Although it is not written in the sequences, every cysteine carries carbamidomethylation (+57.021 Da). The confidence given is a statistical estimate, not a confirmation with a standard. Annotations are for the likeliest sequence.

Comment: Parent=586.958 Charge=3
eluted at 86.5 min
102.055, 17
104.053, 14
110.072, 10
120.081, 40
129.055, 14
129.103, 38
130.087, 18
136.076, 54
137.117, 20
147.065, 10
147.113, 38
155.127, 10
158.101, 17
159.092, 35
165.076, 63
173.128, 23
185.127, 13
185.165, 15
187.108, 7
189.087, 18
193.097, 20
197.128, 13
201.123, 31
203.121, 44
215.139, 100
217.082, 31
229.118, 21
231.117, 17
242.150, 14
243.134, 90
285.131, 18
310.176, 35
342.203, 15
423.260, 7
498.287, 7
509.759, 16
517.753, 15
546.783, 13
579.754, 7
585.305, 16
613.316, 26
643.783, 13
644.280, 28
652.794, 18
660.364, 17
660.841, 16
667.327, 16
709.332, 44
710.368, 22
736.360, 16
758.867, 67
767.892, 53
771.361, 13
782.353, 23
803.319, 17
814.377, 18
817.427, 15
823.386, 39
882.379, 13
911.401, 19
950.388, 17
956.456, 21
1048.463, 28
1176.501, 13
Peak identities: 147.113 is y1 +K, 310.176 is y2 +Y, 423.260 is y3 +I, 667.327 is y5 +ED, 782.353 is y6 +N[Deamidated], 911.401 is y7 +E, 1048.463 is y8 +H, 1176.501 is y9 +Q, 652.794 is y10++ +Q, 709.332 is y11++ +L, 758.867 is y12++ +V, 823.386 is y13++ +E, 243.134 is b2 +IE, 342.203 is b3 +V, 129.103 is y1-H2O, 130.087 is y1-NH3, 579.754 is y9-H2O++, 643.783 is y10-H2O++, 644.280 is y10-NH3++, 814.377 is y13-H2O++, 215.139 is a2, 201.123 is internal EV-CO, 229.118 is internal EV, 242.150 is internal LQ, 102.055 is immonium E, 110.072 is immonium H, 136.076 is immonium Y
Peptide: IEVLQQHEN[Deamidated]EDIYK 99%
Molecular formula: C77H119N19O28; From protein: Importin subunit alpha-4 (KPNA3, O00505); Protein positions: 462-475; Taxon: Homo sapiens; Neutral mass: 1757.852 Da; Order not shown by the fragments: E10-D11

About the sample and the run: The sample was prepared from Homo sapiens. Sample details: material: prostate tissue, FFPE radical prostatectomy; extract: whole cell protein extract, FASP digest; method: super-SILAC spike-in, SAX fractionation, Q Exactive. Enzyme used for proteolysis: trypsin. These are HCD spectra.